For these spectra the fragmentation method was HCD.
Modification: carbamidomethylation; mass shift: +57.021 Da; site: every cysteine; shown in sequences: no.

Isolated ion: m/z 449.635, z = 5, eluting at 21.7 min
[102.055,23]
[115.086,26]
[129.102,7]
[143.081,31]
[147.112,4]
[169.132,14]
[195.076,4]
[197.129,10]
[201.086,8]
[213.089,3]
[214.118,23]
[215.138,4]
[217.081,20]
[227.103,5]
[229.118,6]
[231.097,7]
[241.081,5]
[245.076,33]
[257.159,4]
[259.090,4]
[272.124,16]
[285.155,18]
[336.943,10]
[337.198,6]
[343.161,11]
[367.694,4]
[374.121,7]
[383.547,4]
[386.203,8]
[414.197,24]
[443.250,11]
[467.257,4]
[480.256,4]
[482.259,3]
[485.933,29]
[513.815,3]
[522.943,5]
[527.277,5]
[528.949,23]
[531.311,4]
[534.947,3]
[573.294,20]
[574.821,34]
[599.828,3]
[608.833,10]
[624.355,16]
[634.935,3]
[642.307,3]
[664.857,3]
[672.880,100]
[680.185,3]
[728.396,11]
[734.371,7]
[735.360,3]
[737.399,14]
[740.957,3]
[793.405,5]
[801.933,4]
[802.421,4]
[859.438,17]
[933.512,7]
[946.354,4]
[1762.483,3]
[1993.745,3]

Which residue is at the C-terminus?
K = lysine.

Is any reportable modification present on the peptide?
No, none to report.

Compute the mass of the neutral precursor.
With 1.00728 as the proton mass, (m/z − 1.00728) × 5 = 2243.139 Da.

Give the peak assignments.
ion	m/z
y1 +K	147.112
y6	734.371
y6 2+	367.694
y8 +AK	933.512
y8 2+	467.257
y9 2+ +K	531.311
y10 2+ +S	574.821
y10 3+	383.547
y11 2+ +V	624.355
y12 2+ +P	672.880
y13 2+ +E	737.399
y14 2+ +E	801.933
y14 3+	534.947
y15 2+ +D	859.438
y15 3+	573.294
b2 +AA	143.081
b3 +A	214.118
b4 +A	285.155
b5 +E	414.197
b6 +I	527.277
b7 +D	642.307
y1-H2O	129.102
y13-H2O 2+	728.396
y14-NH3 2+	793.405
a2	115.086
a4	257.159
a5	386.203
PV-CO internal	169.132
PV internal	197.129
AE internal	201.086
SE internal	217.081
EP internal	227.103
ID internal	229.118
EE-CO internal	231.097
EE-H2O internal	241.081
DE internal	245.076
EE internal	259.090
AAE internal	272.124
AAAE internal	343.161
DEE internal	374.121
imm E	102.055

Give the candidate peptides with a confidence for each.
AAAAEIDEEPVSKAKQSRSEK (near certain)

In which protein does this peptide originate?
Nascent polypeptide-associated complex subunit alpha (NACA, Q13765), residues 54 to 74.

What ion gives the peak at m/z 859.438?
At m/z 859.438 the ion is y15 2+, which denotes the last 15 residues (DEEPVSKAKQSRSEK), charge 2+.

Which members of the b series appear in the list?
b2, b3, b4, b5, b6 and b7.

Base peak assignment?
The ion observed at m/z 672.880 is y12 2+. It represents the last 12 residues (PVSKAKQSRSEK), charge 2+.